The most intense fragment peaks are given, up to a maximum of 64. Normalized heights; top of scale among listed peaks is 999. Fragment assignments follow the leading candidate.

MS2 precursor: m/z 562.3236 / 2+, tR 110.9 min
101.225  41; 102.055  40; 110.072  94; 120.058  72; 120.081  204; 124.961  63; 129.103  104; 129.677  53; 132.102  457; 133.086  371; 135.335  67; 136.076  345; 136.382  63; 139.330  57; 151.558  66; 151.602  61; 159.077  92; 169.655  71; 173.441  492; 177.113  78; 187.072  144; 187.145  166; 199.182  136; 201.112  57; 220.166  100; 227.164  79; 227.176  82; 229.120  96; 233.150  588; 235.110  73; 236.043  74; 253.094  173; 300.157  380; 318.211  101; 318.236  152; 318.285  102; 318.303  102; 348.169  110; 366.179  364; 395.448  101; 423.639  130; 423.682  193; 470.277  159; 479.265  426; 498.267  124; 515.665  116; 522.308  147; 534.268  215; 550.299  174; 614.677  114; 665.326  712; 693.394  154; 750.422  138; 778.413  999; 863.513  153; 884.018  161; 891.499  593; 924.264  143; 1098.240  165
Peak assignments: y1 = 132.102, y2 = 233.150, b2 = 187.072, b3 = 300.157, b5 = 550.299, b6 = 665.326, b7 = 778.413, b8 = 891.499, y6-H2O = 693.394, a2 = 159.077, a5 = 522.308, a7 = 750.422, IHD internal = 366.179, LIHD internal = 479.265, imm(E) = 102.055, imm(H) = 110.072
Peptide matches: {"GELIHDLLTI": "99%"}
Mods: none
Chemical formula: C51H86N12O16
Calculated mass: 1122.6285 Da
Error: +3.7 ppm
Share of listed intensity explained: 50%
Bonds covered: 7 of 9
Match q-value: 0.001
Neutral mass: 1122.633 Da

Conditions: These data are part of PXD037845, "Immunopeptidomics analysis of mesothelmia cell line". Organism of origin: Homo sapiens. No digest: the peptides were measured without adding a protease. Acquisition was done on Orbitrap Fusion.